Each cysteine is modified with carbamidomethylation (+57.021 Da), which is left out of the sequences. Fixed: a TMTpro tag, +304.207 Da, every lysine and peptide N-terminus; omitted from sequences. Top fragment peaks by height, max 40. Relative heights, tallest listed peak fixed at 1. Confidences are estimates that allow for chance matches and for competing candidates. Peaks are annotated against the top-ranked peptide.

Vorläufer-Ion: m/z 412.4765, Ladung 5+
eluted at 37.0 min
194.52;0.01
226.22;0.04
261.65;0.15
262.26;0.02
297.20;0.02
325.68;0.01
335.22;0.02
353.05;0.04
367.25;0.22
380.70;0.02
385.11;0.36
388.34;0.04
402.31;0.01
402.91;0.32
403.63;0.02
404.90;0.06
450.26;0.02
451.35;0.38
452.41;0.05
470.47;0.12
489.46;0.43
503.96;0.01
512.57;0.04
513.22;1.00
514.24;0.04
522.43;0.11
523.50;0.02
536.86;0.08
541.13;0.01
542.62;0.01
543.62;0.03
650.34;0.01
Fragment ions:
ion	m/z
y1 +K	451.35
y1++	226.22
y2 +A	522.43
y2++	261.65
b2++ +AK	404.90
b5+++ +KPA	470.47
b6+++ +G	489.46
b7+++ +A	513.22
b8+++ +A	536.86
y1 13C	452.41
y2 13C	523.50
Plausible peptides:
* AKKPAGAAK (prob. 95%)
PTMs: only the fixed ones
Formula: C69[13C]28H168N16[15N]8O22
Order not shown by the fragments: A1-K2, K3-A5

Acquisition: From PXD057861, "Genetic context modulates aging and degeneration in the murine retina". The sample is from Mus musculus. Sample details: material: retina; mixed conditions: nine mouse strains at 4, 12 and 18 months, both sexes, plus pooled carrier channel. The protease used was trypsin. Instrument and fragmentation method: Orbitrap Eclipse, CID. Fragments were measured at unit resolution, so match them within 0.5 m/z.